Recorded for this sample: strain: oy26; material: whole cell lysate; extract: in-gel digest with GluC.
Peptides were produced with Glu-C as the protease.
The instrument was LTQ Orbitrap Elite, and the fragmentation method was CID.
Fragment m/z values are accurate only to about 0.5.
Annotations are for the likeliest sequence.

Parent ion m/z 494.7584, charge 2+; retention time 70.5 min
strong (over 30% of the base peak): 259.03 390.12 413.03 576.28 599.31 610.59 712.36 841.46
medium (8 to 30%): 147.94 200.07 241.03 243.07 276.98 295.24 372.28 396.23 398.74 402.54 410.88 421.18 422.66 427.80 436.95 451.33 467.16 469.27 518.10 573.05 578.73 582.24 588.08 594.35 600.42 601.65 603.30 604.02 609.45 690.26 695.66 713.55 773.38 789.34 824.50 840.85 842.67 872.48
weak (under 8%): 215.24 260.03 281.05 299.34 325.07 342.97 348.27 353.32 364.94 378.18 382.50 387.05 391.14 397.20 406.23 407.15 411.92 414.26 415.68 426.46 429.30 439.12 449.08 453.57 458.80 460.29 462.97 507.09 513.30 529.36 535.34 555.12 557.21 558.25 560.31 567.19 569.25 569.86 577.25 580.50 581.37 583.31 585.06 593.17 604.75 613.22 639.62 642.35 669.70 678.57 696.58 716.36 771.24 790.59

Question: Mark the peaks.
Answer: 147.94 = y1 +E | 276.98 = y2 +E | 390.12 = y3 +L | 576.28 = y4 +W | 690.26 = y5 +N | 789.34 = y6 +V | 200.07 = b2 +AK | 599.31 = b5 +VNW | 712.36 = b6 +L | 841.46 = b7 +E | 259.03 = y2-H2O | 558.25 = y4-H2O | 396.23 = b4-NH3 | 581.37 = b5-H2O | 582.24 = b5-NH3 | 391.14 = y3 M+1 | 397.20 = b4-NH3 M+1 | 577.25 = y4 M+1 | 583.31 = b5-NH3 M+1 | 600.42 = b5 M+1 | 713.55 = b6 M+1

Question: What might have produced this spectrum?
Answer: AKVNWLEE
Probability correct: 0.99

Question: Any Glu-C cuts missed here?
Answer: It contains 1, located after E7.